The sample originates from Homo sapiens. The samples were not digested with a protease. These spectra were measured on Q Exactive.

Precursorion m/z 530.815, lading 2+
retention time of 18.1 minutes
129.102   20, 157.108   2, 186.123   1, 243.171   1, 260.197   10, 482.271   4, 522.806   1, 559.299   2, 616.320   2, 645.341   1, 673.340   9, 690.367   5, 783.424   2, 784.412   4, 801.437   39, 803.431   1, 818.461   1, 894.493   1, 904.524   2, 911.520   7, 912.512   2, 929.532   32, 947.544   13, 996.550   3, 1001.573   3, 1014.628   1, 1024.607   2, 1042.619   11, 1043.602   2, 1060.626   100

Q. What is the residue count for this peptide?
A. Residues: 10.

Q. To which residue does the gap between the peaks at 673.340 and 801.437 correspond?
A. The residue matching the gap of 128.097 is lysine (K), residue mass 128.095.

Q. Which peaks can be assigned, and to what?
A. 260.20 = y2; 904.52 = y9; 559.30 = b5; 616.32 = b6; 673.34 = b7; 801.44 = b8; 929.53 = b9; 243.17 = y2-NH3; 783.42 = b8-H2O; 784.41 = b8-NH3; 911.52 = b9-H2O; 912.51 = b9-NH3; 1060.63 = precursor

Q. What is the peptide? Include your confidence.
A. {"RPYAAGGKKL": "99%"}